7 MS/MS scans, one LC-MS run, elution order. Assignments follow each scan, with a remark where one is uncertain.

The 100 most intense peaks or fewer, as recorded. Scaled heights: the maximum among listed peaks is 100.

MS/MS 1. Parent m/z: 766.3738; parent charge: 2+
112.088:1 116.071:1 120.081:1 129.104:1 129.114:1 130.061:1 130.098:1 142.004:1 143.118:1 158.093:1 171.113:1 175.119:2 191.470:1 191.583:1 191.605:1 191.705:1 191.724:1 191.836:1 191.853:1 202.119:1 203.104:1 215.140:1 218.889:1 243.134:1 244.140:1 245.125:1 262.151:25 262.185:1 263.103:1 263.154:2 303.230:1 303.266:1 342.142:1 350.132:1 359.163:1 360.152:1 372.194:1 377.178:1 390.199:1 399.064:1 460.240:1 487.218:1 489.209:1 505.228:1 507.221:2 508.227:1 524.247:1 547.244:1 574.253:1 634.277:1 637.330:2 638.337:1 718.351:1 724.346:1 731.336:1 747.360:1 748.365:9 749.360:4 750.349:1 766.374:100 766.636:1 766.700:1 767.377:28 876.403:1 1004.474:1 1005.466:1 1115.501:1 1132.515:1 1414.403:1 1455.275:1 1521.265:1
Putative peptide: unidentified

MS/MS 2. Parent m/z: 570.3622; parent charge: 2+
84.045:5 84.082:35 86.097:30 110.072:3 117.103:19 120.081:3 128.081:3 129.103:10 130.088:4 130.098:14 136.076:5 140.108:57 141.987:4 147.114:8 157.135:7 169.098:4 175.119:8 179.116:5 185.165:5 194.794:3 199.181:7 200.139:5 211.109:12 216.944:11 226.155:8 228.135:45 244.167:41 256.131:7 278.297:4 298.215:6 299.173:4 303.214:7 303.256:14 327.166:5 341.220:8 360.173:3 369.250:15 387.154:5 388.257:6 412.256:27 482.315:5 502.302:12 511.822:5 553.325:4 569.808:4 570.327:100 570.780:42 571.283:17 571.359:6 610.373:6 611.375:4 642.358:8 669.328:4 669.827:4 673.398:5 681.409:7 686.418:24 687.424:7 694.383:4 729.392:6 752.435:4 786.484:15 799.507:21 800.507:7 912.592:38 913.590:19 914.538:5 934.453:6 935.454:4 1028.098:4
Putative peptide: VQLIK(+56.03)NGK(+56.03)K
Certainty: 0.90
Also possible: none found
From protein: Small ribosomal subunit protein uS12 (RPS23, P62266)
Labelled peaks:
ion	m/z
b2	228.135
y7	912.592
K-NH3 immonium	84.082
L/I immonium	86.097
internal IK(+56.03)N	412.256
y5	686.418
y6	799.507
y7 M+1	913.590
b2-NH3	211.109
y4	502.302
y1-H2O	129.103
b3	341.220
y1	147.114
y6 M+1	800.507
y5 M+1	687.424
y3	388.257
Q-NH3 immonium	84.045
a2	200.139
y1-NH3	130.088

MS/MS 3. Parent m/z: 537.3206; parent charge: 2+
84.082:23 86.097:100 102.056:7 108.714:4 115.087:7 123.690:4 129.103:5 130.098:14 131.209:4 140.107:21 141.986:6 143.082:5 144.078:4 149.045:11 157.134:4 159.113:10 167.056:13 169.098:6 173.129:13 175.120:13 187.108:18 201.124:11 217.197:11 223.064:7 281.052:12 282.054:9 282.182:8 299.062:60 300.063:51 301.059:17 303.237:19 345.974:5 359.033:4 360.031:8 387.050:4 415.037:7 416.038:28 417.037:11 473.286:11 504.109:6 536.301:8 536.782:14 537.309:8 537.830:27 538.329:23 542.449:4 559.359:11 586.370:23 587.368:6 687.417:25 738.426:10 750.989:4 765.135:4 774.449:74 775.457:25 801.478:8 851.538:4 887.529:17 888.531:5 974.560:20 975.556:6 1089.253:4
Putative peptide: VSISTLNK(+56.03)R
Certainty: 0.90
Also possible: none found
From protein: Neuronal growth regulator 1 (NEGR1, Q7Z3B1)
Labelled peaks:
ion	m/z
L/I immonium	86.097
y6	774.449
y6 M+1	775.457
y5	687.417
y4	586.370
y8	974.560
b2	187.108
y7	887.529
y1	175.120
internal SI-CO	173.129
internal SI	201.124
y3	473.286
a2	159.113
b3-H2O	282.182
b2-H2O	169.098
y8 M+1	975.556
y4 M+1	587.368
y7 M+1	888.531

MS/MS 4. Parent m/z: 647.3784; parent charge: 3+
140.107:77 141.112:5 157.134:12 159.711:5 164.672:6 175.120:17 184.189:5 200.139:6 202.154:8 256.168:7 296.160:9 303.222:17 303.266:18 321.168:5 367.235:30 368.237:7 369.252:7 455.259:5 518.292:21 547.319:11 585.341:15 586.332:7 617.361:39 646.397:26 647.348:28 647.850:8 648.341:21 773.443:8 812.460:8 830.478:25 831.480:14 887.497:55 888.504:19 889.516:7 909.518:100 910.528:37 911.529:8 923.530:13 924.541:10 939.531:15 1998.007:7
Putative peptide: IKVNGK(+56.03)AGNLGGGVVTIER at M+2
Certainty: 0.30
Also possible: IK(+56.03)VNGKAGNLGGGVVTIER at M+2 0.05
The peaks do not settle the modification site.
Labelled peaks (first sequence):
ion	m/z
y9	887.497
y5	617.361
y8	830.478
y4	518.292
y9 M+1	888.504
y1	175.120
y8 M+1	831.480
y7	773.443
y8-H2O	812.460
y12²⁺	586.332
internal GVV	256.168
internal VNGK(+56.03)	455.259

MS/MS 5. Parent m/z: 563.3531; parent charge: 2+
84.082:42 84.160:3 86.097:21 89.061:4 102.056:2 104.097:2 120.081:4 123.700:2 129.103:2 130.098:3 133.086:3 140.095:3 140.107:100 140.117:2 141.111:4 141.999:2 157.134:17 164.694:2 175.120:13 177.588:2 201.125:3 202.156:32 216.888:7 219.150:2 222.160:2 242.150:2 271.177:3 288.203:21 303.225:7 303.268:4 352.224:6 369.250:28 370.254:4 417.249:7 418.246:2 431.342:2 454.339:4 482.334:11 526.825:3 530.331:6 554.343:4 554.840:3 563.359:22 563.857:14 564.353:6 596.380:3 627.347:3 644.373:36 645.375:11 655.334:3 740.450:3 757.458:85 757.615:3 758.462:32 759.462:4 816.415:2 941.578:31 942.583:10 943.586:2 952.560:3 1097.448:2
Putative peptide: K(+56.03)K(+56.03)INLELR
Certainty: 0.85
Also possible: none found
From protein: Acidic leucine-rich nuclear phosphoprotein 32 family member E (ANP32E, Q9BTT0)
Labelled peaks:
ion	m/z
y6	757.458
y5	644.373
y6 M+1	758.462
y7	941.578
b2	369.250
L/I immonium	86.097
y2	288.203
a1	157.134
y1	175.120
b3	482.334
y5 M+1	645.375
y7 M+1	942.583
y3	417.249
b2-NH3	352.224
y4	530.331
b2 M+1	370.254
y6 M+2	759.462
precursor-H2O²⁺	554.343
a3	454.339
b4	596.380
y2-NH3	271.177
precursor-H2O²⁺ M+1	554.840
y5-NH3	627.347
y7 M+2	943.586
E immonium	102.056

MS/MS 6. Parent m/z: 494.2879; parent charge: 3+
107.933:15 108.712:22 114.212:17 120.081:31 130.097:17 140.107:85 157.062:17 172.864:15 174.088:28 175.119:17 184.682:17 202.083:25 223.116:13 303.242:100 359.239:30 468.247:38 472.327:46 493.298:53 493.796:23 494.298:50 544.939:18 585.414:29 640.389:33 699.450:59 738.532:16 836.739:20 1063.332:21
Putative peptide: NSPGEK(+56.03)INLLK(+56.03)R
Certainty: 0.85
Also possible: none found
From protein: Interferon-inducible double-stranded RNA-dependent protein kinase activator A (PRKRA, O75569)
Labelled peaks:
ion	m/z
y5	699.450
y3	472.327
internal PGEK(+56.03)	468.247
y10²⁺	640.389
y2	359.239
y4	585.414
a2	174.088
b2	202.083
y1	175.119

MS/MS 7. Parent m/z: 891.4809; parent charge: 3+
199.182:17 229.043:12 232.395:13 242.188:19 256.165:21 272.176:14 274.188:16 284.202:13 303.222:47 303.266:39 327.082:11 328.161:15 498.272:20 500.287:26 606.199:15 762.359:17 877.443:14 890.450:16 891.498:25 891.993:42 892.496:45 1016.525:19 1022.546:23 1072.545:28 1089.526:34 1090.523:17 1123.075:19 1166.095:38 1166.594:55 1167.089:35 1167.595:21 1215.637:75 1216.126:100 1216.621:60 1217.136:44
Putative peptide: IKVSNTLESRLDLIAQQMMPEVR at M+1
Certainty: 0.90
Also possible: none found
From protein: V-type proton ATPase subunit E 1 (ATP6V1E1, P36543)
Labelled peaks:
ion	m/z
y21²⁺	1215.637
y20²⁺ M+1	1166.594
y20²⁺	1166.095
y20²⁺ M+2	1167.089
y9	1089.526
y4	500.287
y20²⁺ M+3	1167.595
b2	242.188
y9 M+1	1090.523
y6	762.359
y2	274.188
internal AQQ	328.161

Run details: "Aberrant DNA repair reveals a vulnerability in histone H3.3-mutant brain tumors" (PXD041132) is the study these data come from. The analysed material came from Homo sapiens. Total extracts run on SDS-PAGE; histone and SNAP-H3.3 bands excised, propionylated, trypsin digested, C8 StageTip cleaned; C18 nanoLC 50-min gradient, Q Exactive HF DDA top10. Conditions of this sample: run type: blank. Proteolysis: trypsin. Instrument used: Q Exactive HF. Fragmentation used: HCD.